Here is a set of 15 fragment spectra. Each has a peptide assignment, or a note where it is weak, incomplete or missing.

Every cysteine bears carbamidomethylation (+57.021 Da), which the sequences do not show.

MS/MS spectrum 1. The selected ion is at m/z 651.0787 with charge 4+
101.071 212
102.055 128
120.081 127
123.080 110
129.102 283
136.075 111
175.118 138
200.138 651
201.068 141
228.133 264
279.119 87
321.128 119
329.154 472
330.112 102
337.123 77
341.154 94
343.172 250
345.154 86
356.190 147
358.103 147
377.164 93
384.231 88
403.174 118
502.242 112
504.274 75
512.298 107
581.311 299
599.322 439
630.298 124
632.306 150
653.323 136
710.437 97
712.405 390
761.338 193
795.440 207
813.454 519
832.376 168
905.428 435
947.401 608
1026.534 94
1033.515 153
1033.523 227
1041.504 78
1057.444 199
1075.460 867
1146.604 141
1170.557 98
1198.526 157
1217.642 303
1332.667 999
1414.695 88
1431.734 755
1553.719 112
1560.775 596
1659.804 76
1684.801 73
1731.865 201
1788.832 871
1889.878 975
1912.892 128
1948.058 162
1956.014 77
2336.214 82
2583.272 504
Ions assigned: none made
Proposed peptide: not identified

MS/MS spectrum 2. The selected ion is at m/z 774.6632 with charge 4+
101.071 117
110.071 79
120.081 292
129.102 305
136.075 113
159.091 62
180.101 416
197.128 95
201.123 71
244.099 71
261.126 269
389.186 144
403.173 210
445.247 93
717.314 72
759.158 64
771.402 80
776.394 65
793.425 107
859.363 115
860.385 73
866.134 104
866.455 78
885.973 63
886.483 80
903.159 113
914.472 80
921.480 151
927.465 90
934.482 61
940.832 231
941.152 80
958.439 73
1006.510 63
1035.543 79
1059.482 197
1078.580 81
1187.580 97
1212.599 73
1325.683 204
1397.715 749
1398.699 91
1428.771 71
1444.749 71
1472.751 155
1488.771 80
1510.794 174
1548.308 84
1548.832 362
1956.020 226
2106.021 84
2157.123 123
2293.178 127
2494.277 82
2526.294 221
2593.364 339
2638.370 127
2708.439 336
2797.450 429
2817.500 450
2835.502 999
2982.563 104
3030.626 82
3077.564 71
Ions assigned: none made
Proposed peptide: unknown

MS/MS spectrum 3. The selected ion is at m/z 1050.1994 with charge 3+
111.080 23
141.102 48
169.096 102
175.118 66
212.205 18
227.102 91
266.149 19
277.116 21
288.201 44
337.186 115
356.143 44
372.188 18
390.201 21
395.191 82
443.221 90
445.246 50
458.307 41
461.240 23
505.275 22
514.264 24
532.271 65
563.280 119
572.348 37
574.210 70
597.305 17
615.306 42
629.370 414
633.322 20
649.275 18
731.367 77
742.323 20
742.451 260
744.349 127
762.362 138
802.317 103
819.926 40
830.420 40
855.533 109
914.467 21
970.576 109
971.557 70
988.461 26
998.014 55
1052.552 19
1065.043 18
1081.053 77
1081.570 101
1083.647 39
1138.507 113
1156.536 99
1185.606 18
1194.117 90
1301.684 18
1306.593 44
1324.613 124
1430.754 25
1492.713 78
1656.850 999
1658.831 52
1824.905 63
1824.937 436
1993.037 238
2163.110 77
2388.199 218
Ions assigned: y1 +R = 175.118, y2 +L = 288.201, y4 +GL = 458.307, y5 +N = 572.348, y6 +G = 629.370, y7 +L = 742.451, y8 +I = 855.533, y9 +D = 970.576, y10 +L = 1083.647, y12 +EW(diox) = 1430.754, y14 +PE = 1656.850, y16 +PA = 1824.937, y18 +PA = 1993.037, y20^2 +PA = 1081.053, y22^2 +PE = 1194.117, b2 +EF = 277.116, b3 +L = 390.201, b4 +A = 461.240, b5 +A = 532.271, b6 +T = 633.322, b7 +E = 762.362, b9 +PE = 988.461, b11 +PA = 1156.536, b15 = 1492.713, y14-18^2 = 819.926, y22-17^2 = 1185.606, b3-18 = 372.188, b4-18 = 443.221, b5-18 = 514.264, b6-18 = 615.306, b7-18 = 744.349, internal PA-28 = 141.102, internal PA = 169.096, internal EP = 227.102, internal PAP = 266.149, internal PAPA = 337.186, internal EPE = 356.143, internal PEPA = 395.191, internal PAPAPA = 505.275, internal PEPAPA = 563.280, internal PEEW(diox) = 574.210, internal PEEW(diox)LD = 802.317
Proposed peptide: EFLAATEPEPAPAPAPEEW(diox)LDILGNGLLR
P(correct): 85%
Share of listed intensity explained: 79%

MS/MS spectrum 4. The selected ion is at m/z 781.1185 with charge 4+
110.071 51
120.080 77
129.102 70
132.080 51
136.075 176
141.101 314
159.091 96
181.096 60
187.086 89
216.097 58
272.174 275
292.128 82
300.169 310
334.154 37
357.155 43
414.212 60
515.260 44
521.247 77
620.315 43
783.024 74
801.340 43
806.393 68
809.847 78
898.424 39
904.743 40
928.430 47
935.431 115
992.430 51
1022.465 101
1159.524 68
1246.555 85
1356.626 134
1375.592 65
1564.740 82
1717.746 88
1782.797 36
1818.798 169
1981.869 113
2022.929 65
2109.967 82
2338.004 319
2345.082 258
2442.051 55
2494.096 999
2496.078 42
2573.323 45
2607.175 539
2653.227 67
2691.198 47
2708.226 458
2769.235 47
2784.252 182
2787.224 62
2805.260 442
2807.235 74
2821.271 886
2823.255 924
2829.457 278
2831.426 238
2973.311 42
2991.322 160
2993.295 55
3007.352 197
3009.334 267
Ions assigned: y4 = 521.247, y5 +V = 620.315, y6 +W = 806.393, y7 +E = 935.431, y8 +S = 1022.465, y9 +H = 1159.524, y10 +S = 1246.555, y11 +E = 1375.592, y13^2 +QD = 809.847, y14 +V = 1717.746, y15 +T = 1818.798, y16 +Y = 1981.869, y18 +CK(cr) = 2338.004, y20 +GV = 2494.096, y21 +L = 2607.175, y22 +T = 2708.226, b2 +LW = 300.169, b3 +N = 414.212, b4 +T = 515.260, y22-17 = 2691.198, y23-17 = 2805.260, y24-17 = 2991.322, a2 = 272.174, internal NT = 216.097, internal CK(cr) = 357.155, immonium H = 110.071, immonium Y = 136.075, immonium W = 159.091
Proposed peptide: LWNTLGVCK(cr)YTVQDESHSEWVSCVR
P(correct): 80%

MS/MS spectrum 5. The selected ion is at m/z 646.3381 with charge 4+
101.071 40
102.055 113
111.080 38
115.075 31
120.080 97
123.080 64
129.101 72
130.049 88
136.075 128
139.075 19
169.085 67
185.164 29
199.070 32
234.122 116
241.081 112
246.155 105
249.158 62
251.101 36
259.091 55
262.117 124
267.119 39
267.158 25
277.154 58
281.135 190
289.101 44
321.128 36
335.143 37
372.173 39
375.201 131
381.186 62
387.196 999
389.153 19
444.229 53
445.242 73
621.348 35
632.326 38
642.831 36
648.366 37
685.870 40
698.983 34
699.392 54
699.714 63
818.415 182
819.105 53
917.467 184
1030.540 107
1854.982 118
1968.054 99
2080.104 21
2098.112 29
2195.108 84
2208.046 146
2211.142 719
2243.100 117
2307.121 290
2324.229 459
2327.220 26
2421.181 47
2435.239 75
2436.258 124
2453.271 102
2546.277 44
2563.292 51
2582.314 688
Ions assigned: none made
Proposed peptide: unassigned

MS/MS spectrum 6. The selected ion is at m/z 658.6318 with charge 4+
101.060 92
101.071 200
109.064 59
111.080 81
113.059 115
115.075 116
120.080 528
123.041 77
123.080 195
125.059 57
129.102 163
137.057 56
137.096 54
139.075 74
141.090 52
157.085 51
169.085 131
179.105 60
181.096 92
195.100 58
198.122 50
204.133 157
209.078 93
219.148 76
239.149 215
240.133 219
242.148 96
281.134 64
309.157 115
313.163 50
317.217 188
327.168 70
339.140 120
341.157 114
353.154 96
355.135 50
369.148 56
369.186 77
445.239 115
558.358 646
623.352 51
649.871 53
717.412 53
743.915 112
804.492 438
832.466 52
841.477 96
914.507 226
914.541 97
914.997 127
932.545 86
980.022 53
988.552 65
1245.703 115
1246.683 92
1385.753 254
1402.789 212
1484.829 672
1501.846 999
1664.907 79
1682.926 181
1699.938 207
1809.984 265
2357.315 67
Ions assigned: none made
Proposed peptide: no peptide assigned

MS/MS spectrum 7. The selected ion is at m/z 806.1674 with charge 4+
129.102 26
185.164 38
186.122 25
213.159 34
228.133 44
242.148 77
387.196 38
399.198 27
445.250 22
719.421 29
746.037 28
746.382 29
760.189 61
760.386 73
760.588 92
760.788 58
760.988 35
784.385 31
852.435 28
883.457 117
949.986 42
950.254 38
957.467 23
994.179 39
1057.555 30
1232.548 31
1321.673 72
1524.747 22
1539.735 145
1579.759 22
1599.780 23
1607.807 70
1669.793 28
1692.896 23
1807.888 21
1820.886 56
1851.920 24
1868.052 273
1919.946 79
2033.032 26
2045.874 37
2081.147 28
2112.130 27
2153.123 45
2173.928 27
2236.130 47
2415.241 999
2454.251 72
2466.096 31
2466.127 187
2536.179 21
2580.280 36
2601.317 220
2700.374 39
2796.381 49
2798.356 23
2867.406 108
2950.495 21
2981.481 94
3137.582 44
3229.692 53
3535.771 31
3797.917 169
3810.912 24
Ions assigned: none made
Proposed peptide: none found

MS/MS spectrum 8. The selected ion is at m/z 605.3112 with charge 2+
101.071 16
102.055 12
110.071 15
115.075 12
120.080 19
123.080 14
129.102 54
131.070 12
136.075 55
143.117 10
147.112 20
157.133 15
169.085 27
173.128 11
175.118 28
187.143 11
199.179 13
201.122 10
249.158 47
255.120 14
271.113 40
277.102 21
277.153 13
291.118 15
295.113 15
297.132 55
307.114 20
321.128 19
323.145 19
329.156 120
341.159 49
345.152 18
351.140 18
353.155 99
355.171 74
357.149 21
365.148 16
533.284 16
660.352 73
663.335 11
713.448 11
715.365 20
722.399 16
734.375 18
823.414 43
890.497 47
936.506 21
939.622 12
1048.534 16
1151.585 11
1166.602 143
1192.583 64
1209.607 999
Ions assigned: y1 +R = 175.118, y9^2 = 533.284, b3 +(carb)-TYG = 365.148, y6-17 = 715.365, y9-17 = 1048.534, immonium Y = 136.075
Proposed peptide: (carb)-TYGICGAIRR
P(correct): 40%

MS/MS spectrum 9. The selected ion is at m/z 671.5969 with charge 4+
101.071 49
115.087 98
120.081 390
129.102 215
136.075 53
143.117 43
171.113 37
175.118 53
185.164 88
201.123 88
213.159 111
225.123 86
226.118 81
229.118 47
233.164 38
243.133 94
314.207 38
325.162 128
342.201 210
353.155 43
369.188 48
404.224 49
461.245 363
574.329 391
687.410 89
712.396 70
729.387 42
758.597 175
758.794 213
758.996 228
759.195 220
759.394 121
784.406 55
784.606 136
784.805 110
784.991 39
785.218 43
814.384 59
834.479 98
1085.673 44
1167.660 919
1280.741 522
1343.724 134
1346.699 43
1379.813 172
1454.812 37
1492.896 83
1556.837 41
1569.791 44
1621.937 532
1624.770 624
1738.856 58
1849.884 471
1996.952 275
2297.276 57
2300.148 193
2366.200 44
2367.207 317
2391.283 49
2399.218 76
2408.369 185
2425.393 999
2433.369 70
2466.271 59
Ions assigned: y1 +R = 175.118, y4 +GAT = 404.224, y5 +G = 461.245, y6 +I = 574.329, y7 +I = 687.410, y8 +F = 834.479, b2 +GI = 171.113, b13 = 1624.770, b15 +PQ = 1849.884, b16 +F = 1996.952, y20-18 = 2366.200, a2 = 143.117, immonium Q = 101.071, immonium F = 120.081
Proposed peptide: GIEWK(cr)RPTEICADPQFIIGGATR
P(correct): 35%

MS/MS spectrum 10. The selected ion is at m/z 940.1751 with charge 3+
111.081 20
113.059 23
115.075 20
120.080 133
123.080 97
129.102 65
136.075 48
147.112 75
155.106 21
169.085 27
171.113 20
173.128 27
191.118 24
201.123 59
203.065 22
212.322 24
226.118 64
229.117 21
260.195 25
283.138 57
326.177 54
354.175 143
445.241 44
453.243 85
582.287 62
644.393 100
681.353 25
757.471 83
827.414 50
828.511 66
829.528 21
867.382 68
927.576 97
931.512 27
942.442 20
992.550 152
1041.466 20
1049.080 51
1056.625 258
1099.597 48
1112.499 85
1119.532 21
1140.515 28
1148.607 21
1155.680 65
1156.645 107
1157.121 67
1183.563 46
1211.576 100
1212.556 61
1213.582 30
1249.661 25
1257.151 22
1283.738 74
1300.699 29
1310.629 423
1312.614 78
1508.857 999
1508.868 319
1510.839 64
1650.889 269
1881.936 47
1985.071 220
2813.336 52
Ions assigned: none made
Proposed peptide: unassigned

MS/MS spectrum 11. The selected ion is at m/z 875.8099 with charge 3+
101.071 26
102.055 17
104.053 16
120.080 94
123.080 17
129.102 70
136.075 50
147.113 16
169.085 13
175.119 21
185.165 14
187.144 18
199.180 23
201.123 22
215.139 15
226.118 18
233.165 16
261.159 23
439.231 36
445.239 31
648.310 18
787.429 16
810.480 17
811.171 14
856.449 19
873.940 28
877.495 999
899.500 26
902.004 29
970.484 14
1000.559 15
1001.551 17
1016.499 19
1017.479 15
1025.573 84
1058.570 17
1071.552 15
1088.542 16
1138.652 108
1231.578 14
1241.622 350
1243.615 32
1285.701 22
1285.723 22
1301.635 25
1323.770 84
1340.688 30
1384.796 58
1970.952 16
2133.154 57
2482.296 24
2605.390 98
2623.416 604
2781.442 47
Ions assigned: y1 +K = 147.113, y2 +N = 261.159, y7 = 899.500, y8 +T = 1000.559, y11 +PLI = 1323.770, y19 = 2133.154, b12 = 1301.635, y1-18 = 129.102, y19-17^2 = 1058.570, immonium Q = 101.071, immonium F = 120.080
Proposed peptide: DFTKPQDGDIIAPLITPLKWNNK selected as M+1
P(correct): 90%
Share of listed intensity explained: 13%

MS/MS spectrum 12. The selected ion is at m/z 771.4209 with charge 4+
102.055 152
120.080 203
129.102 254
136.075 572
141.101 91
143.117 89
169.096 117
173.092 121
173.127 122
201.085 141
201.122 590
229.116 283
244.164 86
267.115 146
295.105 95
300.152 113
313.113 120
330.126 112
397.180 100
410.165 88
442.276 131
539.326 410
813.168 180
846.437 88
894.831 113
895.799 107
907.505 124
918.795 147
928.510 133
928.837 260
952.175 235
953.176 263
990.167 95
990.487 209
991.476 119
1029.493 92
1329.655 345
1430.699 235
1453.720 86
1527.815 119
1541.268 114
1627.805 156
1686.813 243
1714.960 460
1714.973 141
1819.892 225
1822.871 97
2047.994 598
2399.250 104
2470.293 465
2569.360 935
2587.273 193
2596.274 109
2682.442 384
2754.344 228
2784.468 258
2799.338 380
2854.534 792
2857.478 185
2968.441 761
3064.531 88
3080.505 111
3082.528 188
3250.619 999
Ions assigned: none made
Proposed peptide: unassigned

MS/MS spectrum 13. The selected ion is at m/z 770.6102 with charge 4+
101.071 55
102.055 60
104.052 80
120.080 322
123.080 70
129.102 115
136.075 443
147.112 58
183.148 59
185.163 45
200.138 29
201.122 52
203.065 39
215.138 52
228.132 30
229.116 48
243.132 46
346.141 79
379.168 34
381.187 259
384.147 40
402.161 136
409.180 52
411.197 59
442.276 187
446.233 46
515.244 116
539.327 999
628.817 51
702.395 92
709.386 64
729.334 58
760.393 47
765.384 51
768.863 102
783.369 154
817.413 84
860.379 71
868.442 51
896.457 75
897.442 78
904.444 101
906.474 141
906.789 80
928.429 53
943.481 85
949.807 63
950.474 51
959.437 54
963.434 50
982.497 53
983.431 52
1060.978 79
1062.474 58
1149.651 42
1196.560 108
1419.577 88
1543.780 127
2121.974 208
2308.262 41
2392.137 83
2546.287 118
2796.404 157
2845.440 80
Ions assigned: y4 = 442.276, y5 +P = 539.327, y6 +Y = 702.395, y7 +D = 817.413, y8 +S = 904.444, y18^2 = 1060.978, b5 = 402.161, b6 +I = 515.244, b8 +VD = 729.334, b9 +M = 860.379, b10 +V = 959.437, b5-18 = 384.147, b15-17^2 = 768.863, internal VE-28 = 201.122, internal SD = 203.065, internal VE = 229.116, internal VDM = 346.141, immonium E = 102.055, immonium M = 104.052, immonium F = 120.080, immonium Y = 136.075
Proposed peptide: SGDAAIVDMVPGK(cr)PM(ox)CVESFSDYPPLGR
P(correct): 40%

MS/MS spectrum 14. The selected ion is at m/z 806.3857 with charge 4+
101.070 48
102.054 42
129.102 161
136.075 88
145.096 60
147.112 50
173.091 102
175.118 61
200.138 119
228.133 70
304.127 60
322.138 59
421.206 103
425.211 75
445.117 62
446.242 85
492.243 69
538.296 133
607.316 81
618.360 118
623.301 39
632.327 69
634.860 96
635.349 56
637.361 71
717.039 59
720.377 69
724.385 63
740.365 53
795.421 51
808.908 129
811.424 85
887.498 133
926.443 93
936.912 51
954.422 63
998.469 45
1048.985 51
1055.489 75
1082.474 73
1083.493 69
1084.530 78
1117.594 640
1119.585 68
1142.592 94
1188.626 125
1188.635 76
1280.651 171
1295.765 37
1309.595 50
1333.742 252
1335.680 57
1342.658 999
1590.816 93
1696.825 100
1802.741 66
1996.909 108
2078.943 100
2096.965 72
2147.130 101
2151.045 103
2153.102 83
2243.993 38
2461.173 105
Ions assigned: none made
Proposed peptide: unknown

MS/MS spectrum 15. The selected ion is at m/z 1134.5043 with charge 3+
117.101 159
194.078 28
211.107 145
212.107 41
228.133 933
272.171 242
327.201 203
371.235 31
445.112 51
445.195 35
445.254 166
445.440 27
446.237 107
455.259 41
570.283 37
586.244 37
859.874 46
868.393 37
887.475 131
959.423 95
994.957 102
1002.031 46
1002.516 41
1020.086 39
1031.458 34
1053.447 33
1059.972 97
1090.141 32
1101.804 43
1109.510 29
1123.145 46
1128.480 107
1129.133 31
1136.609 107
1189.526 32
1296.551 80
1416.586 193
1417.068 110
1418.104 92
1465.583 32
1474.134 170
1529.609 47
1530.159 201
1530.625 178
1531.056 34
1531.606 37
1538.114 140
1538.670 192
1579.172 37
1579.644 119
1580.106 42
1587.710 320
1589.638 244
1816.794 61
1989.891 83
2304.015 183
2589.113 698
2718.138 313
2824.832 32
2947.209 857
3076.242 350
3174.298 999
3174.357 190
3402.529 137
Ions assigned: none made
Proposed peptide: no reliable match

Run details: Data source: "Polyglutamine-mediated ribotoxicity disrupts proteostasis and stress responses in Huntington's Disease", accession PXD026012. Species in the dataset: Homo sapiens and Mus musculus. Polysome or detergent-resistant aggregate proteins precipitated with methanol-chloroform, reduced, alkylated and trypsin digested in urea. Peptides were separated by nanoLC on a C18 EASY-Spray column and analysed by data-dependent MS/MS on a Q Exactive Plus or Orbitrap Elite. The proteins were cleaved with trypsin. Charge deconvolution was applied to those fragments whose charge was readable.